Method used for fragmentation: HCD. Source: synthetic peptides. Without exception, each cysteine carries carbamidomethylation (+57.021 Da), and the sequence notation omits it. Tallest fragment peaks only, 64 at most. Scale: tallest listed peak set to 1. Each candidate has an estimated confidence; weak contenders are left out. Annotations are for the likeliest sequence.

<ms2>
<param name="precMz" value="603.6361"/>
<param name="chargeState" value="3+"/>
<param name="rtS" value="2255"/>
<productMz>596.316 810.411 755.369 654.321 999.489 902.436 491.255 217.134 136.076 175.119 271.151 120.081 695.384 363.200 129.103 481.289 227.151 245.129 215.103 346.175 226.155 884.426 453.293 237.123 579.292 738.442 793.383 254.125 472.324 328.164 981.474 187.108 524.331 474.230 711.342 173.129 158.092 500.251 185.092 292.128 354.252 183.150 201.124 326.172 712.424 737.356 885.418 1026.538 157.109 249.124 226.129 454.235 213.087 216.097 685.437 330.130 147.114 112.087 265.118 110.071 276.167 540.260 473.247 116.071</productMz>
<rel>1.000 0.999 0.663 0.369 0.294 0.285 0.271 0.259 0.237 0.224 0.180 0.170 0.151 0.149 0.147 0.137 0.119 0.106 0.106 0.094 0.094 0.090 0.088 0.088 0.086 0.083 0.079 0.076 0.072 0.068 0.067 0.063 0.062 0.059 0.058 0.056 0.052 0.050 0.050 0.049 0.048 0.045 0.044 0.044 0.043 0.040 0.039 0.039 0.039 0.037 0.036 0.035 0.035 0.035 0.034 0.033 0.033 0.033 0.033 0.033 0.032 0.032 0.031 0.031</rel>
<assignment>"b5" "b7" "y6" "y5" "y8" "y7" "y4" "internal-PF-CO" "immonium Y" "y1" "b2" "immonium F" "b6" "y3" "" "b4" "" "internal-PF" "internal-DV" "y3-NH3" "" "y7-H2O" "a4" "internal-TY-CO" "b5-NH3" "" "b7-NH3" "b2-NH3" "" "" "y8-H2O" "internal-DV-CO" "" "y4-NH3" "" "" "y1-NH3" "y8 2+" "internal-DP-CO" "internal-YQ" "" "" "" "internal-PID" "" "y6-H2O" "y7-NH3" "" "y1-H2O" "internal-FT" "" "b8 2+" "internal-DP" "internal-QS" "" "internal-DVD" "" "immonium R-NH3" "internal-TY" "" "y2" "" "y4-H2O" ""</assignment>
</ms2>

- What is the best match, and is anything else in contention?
  RNPIDVDPFTYQSTR 0.99

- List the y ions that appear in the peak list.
  y1, y2, y3, y4, y5, y6, y7 and y8.

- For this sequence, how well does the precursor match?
  Error +0.6 ppm vs. calculated m/z 603.6357.

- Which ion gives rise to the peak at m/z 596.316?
  At m/z 596.316: b5, corresponding to the first 5 residues (RNPID), charge 1+.